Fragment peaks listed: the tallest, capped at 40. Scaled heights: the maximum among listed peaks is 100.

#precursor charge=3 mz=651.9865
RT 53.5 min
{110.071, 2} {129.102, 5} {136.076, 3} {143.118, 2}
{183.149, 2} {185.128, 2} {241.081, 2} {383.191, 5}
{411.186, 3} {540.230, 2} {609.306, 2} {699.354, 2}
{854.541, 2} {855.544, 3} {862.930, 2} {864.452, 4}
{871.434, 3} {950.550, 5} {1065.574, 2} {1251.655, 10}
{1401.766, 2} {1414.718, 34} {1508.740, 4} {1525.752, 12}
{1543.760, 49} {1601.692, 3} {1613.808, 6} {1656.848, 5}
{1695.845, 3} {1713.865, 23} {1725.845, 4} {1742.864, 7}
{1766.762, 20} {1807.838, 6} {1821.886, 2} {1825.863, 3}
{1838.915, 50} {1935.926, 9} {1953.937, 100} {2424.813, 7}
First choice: (-17.03)-QEGLEYWDRNTRIYK
ID confidence: 0.99
Molecular formula: C88H128N24O27
Monoisotopic mass: 1952.9381 Da
Precursor mass error: -0.2 ppm
Intensity explained: 66%
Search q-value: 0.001
Ion assignments: 950.550 = y7+; 1065.574 = y8+; 1251.655 = y9+; 1414.718 = y10+; 1543.760 = y11+; 1656.848 = y12+; 1713.865 = y13+; 241.081 = b2+; 411.186 = b4+; 540.230 = b5+; 1807.838 = b14+; 129.102 = y1-H2O+; 699.354 = y10-NH3++; 1525.752 = y11-H2O+; 1695.845 = y13-H2O+; 383.191 = a4+; 1953.937 = prec+; 136.076 = imm Y

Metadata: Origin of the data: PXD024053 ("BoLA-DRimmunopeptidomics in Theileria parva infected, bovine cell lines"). Sample: Bos taurus. Prep note: protease digestion skipped.